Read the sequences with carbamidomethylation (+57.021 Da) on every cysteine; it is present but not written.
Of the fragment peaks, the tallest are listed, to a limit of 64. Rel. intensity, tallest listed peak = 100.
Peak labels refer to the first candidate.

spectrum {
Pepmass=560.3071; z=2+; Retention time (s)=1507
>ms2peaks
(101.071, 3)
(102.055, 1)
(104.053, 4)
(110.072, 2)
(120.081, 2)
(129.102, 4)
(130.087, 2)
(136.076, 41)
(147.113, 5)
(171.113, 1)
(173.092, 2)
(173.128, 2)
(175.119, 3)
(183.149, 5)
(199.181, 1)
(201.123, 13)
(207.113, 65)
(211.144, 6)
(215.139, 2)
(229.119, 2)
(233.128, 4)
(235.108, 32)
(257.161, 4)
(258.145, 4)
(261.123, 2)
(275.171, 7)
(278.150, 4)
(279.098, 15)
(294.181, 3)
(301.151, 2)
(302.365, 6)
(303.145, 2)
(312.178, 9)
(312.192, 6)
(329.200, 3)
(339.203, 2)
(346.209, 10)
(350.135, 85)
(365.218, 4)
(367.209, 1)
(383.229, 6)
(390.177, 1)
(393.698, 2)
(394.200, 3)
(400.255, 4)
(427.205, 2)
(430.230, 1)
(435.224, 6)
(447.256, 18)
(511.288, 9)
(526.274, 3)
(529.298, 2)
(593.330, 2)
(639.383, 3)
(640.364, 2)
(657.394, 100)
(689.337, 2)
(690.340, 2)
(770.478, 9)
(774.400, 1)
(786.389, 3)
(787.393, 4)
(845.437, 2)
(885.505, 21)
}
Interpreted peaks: immonium Q 101.071, y1-H2O 129.102, y1-NH3 130.087, immonium Y 136.076, y1 147.113, int. TA 173.092, int. IP-CO 183.149, int. DI-CO 201.123, a2 207.113, int. IP 211.144, int. IT 215.139, int. DI 229.119, b2 235.108, y2-H2O 257.161, y2-NH3 258.145, y2 275.171, int. YD 279.098, int. PIT-H2O 294.181, int. TAQ 301.151, int. PIT 312.192, y6^2 329.200, y3 346.209, b3 350.135, int. PITA 383.229, y4-NH3 430.230, y4 447.256, int. PITAQ 511.288, y6-H2O 639.383, y6-NH3 640.364, y6 657.394, y7 770.478, b7 774.400, b8 845.437, y8 885.505
ID: AYDIPITAQK, 99%
PTMs: none; Calculated mass: 1118.5972 Da; Explained intensity: 85%; Backbone bonds with an ion: 7 of 9; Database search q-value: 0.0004; Neutral mass: 1118.600 Da; Order not shown by the fragments: A1-Y2, P5-I6

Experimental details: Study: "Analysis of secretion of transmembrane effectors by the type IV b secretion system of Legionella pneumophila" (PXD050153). The sample analysed here came from Legionella pneumophila. Digested with trypsin. The mass spectrometer used was Q Exactive, with HCD as the fragmentation method.